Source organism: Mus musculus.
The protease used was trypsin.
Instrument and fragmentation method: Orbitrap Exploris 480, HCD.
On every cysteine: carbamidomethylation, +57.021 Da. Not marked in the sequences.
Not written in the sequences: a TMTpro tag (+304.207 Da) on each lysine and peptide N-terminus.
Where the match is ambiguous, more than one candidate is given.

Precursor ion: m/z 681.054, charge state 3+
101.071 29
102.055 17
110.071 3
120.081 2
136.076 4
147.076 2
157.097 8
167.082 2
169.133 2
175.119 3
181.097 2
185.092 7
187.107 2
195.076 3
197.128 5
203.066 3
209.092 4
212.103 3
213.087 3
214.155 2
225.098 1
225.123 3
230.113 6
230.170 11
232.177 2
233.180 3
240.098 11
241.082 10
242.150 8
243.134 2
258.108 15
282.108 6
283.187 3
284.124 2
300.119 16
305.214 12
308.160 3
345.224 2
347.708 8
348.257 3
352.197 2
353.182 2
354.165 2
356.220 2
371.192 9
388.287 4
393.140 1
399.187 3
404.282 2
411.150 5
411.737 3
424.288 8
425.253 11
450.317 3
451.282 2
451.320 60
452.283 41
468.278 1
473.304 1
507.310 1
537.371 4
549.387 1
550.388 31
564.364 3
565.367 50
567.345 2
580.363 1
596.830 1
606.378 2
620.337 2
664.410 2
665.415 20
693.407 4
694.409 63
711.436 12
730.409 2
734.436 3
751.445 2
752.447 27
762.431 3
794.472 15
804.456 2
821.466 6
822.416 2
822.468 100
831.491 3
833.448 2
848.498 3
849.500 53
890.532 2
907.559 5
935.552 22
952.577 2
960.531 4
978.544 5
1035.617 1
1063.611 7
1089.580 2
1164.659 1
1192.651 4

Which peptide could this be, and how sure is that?
  FLEQIQEPSDVK (confidence 0.99)

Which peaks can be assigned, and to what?
101.071	imm Q
102.055	imm E
120.081	imm F
157.097	int. PS-CO
167.082	int. PS-H2O
185.092	int. PS
203.066	int. SD
214.155	int. QI-CO
225.123	int. LE-H2O
230.113	int. EQ-CO
240.098	int. EQ-H2O
242.150	int. QI
243.134	int. LE
258.108	int. EQ
282.108	int. PSD-H2O
300.119	int. PSD
305.214	tag ion
353.182	int. LEQ-H2O
371.192	int. LEQ
399.187	int. PSDV
424.288	a1+
425.253	y5++
451.320	y1+
452.283	b1+
537.371	a2+
550.388	y2+
565.367	b2+
665.415	y3+
694.409	b3+
734.436	y4-H2O+
752.447	y4+
794.472	a4+
804.456	b4-H2O+
822.468	b4+
831.491	y5-H2O+
849.500	y5+
907.559	a5+
935.552	b5+
960.531	y6-H2O+
978.544	y6+
1035.617	a6+
1063.611	b6+
1089.580	y7-NH3+
1164.659	a7+
1192.651	b7+

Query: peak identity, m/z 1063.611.
The peak at m/z 1063.611 is the ion b6+, which here means the first 6 residues (FLEQIQ), charge 1+.